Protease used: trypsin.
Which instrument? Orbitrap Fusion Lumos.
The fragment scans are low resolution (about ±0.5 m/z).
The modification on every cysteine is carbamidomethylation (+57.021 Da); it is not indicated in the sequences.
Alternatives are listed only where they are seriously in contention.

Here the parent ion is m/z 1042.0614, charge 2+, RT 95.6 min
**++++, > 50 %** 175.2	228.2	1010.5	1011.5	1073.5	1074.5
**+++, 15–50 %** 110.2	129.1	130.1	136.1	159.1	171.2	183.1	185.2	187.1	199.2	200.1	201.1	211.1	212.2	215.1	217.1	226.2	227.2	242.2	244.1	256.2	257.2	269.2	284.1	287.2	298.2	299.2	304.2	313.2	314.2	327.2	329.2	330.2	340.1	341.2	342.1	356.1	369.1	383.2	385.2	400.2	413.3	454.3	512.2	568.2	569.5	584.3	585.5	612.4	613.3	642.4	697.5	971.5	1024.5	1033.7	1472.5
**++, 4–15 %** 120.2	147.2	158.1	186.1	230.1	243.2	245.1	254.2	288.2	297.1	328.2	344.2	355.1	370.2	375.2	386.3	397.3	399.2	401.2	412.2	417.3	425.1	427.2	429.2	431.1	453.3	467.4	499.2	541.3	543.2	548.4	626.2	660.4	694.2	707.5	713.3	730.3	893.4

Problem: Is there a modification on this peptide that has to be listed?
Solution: None.

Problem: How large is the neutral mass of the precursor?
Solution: A neutral mass of 2082.108 Da follows from (m/z − 1.00728) × 2.

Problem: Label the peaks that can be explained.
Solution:
y1 +R	175.2
y2 +E	304.2
y3 +L	417.3
y4 +M	548.4
y10	1073.5
b3 +AAL	256.2
b4 +I	369.1
b6 +SR	612.4
b9 +PWD	1010.5
y1-NH3	158.1
y3-H2O	399.2
y3-NH3	400.2
a3	228.2
a4	341.2
a6	584.3
imm. W	159.1

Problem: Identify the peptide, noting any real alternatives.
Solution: AALISRPWDLGNVAAMLER
Assignment confidence: confident, 99%

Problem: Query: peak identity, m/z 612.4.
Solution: The ion b6 accounts for m/z 612.4: the first 6 residues (AALISR), charge 1+.